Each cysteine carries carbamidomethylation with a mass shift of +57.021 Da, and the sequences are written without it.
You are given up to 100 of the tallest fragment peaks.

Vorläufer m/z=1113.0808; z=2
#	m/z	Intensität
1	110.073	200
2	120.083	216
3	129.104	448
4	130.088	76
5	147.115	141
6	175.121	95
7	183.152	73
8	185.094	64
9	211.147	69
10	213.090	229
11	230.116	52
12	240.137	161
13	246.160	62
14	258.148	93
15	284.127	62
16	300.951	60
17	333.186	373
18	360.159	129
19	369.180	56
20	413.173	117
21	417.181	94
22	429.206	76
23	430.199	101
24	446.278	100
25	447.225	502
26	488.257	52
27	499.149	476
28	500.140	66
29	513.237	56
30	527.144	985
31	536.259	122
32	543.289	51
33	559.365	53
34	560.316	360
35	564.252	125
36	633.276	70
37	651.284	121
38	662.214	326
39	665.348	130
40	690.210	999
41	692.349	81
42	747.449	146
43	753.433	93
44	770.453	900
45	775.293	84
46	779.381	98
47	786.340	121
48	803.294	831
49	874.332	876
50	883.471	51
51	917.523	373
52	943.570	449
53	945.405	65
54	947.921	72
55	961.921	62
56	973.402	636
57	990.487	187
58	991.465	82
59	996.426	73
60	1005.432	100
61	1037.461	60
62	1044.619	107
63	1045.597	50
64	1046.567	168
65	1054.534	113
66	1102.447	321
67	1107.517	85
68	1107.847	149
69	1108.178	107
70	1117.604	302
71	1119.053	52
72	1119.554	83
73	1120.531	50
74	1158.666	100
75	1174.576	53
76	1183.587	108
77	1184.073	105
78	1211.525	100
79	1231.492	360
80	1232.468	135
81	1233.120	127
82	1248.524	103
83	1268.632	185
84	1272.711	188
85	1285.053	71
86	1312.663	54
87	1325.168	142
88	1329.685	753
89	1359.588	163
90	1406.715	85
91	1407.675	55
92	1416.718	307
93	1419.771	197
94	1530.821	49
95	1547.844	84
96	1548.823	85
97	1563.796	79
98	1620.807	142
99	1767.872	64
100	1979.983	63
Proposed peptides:
1) GDLGTSFQFNNTPVSTLLSAR: 0.90
Modifications: none
Chemical formula: C97H153N27O33
Error: +15.6 ppm
Bond coverage: 11 of 20
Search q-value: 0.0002
Measured neutral mass: 2224.147 Da
Interpreted peaks: 120.08 imm. F, 175.12 y1, 246.16 y2, 258.15 a3, 446.28 y4, 513.24 b6-H2O, 559.37 y5, 747.45 y7, 943.57 y9, 1044.62 y10, 1158.67 y11, 1272.71 y12, 1419.77 y13, 1530.82 y14-NH3, 1547.84 y14, 1979.98 b19

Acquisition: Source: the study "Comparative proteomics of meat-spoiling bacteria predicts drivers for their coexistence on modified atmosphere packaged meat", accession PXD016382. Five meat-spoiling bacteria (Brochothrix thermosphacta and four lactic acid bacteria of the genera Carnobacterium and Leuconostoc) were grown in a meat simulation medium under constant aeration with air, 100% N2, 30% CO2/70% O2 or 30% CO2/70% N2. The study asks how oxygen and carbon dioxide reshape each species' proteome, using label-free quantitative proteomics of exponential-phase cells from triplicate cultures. Experimental condition: material: bacterial cells; medium: meat simulation medium; time: exponential growth phase. The proteins underwent trypsin digestion. Instrument: Q Exactive HF-X, HCD.